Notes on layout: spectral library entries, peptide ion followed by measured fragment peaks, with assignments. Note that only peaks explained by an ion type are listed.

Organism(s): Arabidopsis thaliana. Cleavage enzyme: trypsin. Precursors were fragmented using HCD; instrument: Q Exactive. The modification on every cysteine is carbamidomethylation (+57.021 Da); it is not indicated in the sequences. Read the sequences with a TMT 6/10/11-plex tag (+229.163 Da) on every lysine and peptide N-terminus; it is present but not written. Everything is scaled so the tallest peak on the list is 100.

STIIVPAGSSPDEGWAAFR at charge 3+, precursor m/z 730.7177
141.1021 11 internal PA-CO
159.0907 2 imm(W)
169.0970 13 internal PA
175.1190 7 y1
185.0923 3 internal SP
213.0869 6 internal PD
226.1182 16 internal PAG
230.1696 3 intact tag
305.1586 2 y2-NH3
313.1506 4 internal PAGS
317.2010 2 b1
322.1875 3 y2
342.1296 4 internal PDE
390.2532 2 a2
393.2206 4 y3
399.1496 2 internal PDEG
400.1790 2 internal PAGSS
418.2497 12 b2
464.2611 7 y4
503.3392 9 a3
513.3239 3 b3-H2O
524.7459 7 y9(2+)
531.3332 56 b3
616.4232 8 a4
644.4177 100 b4
650.3421 5 y5
707.3611 19 y6
715.4899 6 a5
724.3351 3 y14(2+)
743.4854 84 b5
818.3901 3 y7-H2O
836.4044 25 y7
911.5799 3 b7
934.4128 2 y8-NH3
951.4301 13 y8
1048.4829 51 y9
1135.5154 11 y10
1142.6562 2 b10
1222.5491 6 y11
1279.5697 16 y12
1350.6025 10 y13
1447.6584 14 y14
Match confidence: very high, 99%

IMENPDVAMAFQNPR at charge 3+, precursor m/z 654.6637
120.0807 12 imm(F)
175.0906 7 internal AM-CO
175.1176 6 y1
185.0906 7 internal PD-CO
203.0849 7 internal AM
212.1009 3 internal NP
213.0869 48 internal PD
230.1682 7 intact tag
255.1449 14 y2-NH3
272.1709 16 y2
274.1204 3 internal AMA
312.1542 5 internal PDV
315.2579 4 a1
343.2527 13 b1
369.1857 9 y3-NH3
383.1919 4 internal PDVA
386.2132 12 y3
474.2941 14 b2
514.2717 13 y4
575.3407 6 a3
603.3381 37 b3
661.3418 42 y5
689.3863 7 a4
700.3547 5 b4-NH3
717.3796 100 b4
732.3770 54 y6
863.4166 47 y7
912.4309 6 b6-NH3
929.4587 87 b6
934.4559 50 y8
1028.5380 9 b7
1033.5187 11 y9
1099.5663 9 b8
1148.5430 4 y10
Match confidence: very high, 99%

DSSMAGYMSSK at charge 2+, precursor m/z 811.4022
230.1699 100 intact tag
345.1969 56 b1
376.2742 32 y1
404.2336 11 a2
432.2294 20 b2
463.3074 31 y2
491.2678 11 a3
501.2528 4 b3-H2O
519.2607 42 b3
550.3395 42 y3
622.3076 21 a4
632.2899 5 b4-H2O
650.3020 50 b4
681.3802 40 y4
693.3441 11 a5
721.3399 43 b5
778.3620 46 b6
802.3951 34 prec-H2O(2+)
844.4430 20 y5
901.4653 62 y6
913.4281 27 a7
941.4243 52 b7
972.4996 44 y7
1044.4712 4 a8
1072.4656 32 b8
1103.5417 19 y8
1131.5001 4 a9
1141.4945 4 b9-H2O
1159.4998 15 b9
1190.5695 17 y9
1246.5183 11 b10
1277.6024 34 y10
Match confidence: very high, 99%

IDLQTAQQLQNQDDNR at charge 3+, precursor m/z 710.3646
173.0919 8 internal TA
175.1187 15 y1
200.1026 13 internal AQ
230.1696 15 intact tag
242.1495 9 internal LQ
257.1235 13 internal QQ
272.1352 8 y2-NH3
289.1614 66 y2
301.1505 7 internal QTA
343.2530 10 b1
404.1877 24 y3
458.2802 61 b2
519.2155 18 y4
571.3649 69 b3
630.2473 9 y5-NH3
647.2729 20 y5
671.4302 13 a4
699.4235 100 b4
744.2890 16 y6-NH3
761.3166 64 y6
772.4741 9 a5
782.4600 41 b5-H2O
800.4713 64 b5
843.5070 10 a6
853.4935 21 b6-H2O
871.3577 10 y7-H2O
871.5153 59 b6
872.3472 40 y7-NH3
889.3742 66 y7
971.5720 7 a7
985.4307 8 y8-NH3
999.5663 36 b7
1002.4583 60 y8
1113.4912 19 y9-NH3
1127.6250 17 b8
1130.5153 27 y9
1258.5754 13 y10
Match confidence: very high, 99%

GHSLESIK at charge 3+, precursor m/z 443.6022
173.1285 23 internal SL-CO
201.1234 5 internal SL
212.6290 48 b2(2+)
230.1702 24 intact tag
247.1396 33 b3-H2O(2+)
256.1449 54 b3(2+)
259.1969 2 a1
287.1916 15 b1
303.6816 9 b4-H2O(2+)
312.1550 2 internal SLE-H2O
312.6870 8 b4(2+)
330.1668 2 internal SLE
359.2490 2 y1-NH3
368.2021 3 b5-H2O(2+)
376.2756 100 y1
377.2088 11 b5(2+)
396.2555 19 a2
411.7195 7 b6-H2O(2+)
420.7243 4 b6(2+)
424.2505 72 b2
483.2881 16 a3
489.3600 33 y2
493.2723 31 b3-H2O
511.2827 72 b3
558.3818 3 y3-H2O
576.3920 67 y3
596.3723 6 a4
606.3566 3 b4-H2O
624.3672 9 b4
687.4246 16 y4-H2O
705.4355 37 y4
725.4159 2 a5
753.4099 5 b5
818.5218 3 y5
822.4330 4 b6-H2O
840.4402 2 b6
Match confidence: very high, 99%